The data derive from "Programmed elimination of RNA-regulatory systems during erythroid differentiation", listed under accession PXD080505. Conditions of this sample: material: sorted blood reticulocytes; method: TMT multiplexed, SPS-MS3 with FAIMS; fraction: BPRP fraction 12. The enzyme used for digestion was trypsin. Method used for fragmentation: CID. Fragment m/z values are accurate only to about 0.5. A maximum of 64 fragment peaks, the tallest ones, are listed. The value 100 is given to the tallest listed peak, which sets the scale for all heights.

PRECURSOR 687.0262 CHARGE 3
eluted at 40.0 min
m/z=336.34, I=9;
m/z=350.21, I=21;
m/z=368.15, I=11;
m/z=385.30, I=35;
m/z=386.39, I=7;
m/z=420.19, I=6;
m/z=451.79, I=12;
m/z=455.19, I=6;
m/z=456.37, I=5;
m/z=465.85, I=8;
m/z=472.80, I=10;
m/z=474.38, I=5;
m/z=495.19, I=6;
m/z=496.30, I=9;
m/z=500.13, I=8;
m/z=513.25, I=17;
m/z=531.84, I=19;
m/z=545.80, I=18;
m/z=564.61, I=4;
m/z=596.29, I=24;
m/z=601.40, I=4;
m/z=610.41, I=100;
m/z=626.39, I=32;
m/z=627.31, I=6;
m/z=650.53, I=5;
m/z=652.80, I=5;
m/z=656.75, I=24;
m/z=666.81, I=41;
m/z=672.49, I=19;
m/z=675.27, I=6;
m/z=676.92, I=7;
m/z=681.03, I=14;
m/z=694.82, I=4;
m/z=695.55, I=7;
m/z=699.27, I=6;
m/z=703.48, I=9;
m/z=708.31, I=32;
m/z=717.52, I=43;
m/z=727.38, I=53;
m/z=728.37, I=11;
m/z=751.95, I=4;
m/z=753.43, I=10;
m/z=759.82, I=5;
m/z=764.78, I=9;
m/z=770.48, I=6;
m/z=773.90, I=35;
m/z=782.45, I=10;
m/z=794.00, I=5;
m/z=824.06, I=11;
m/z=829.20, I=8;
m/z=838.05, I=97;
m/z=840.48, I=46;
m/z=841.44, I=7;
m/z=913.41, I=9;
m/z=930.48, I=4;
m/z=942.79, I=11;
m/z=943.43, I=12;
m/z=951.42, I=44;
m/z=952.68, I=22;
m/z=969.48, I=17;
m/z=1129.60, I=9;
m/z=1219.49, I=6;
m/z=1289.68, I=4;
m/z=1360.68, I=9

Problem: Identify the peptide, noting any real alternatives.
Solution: [TMT6plex]-RSPEAC[Carbamidomethyl]C[Carbamidomethyl]ELTLQPLR, probability 99%

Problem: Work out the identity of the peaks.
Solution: y3 (385.30), y4 (513.25), y5 (626.39), y6 (727.38), y7 (840.48), y8 (969.48), y9 (1129.60), y10 (1289.68), y11 (1360.68), y13 2+ (794.00), b4 (699.27), b4 2+ (350.21), b5 (770.48), b6 (930.48), b6 2+ (465.85), b7 2+ (545.80), b8 (1219.49), b8 2+ (610.41), b9 2+ (666.81), b10 2+ (717.52), b11 2+ (773.90), b12 2+ (838.05), b14 2+ (943.43), y3-NH3 (368.15), y4-H2O (495.19), y4-NH3 (496.30), b2-H2O (455.19), b5-NH3 (753.43), b6-NH3 (913.41), b8-H2O 2+ (601.40), b10-H2O 2+ (708.31), b11-H2O 2+ (764.78), y3 iso1 (386.39), y5 iso1 (627.31), y6 iso1 (728.37), y7 iso1 (841.44)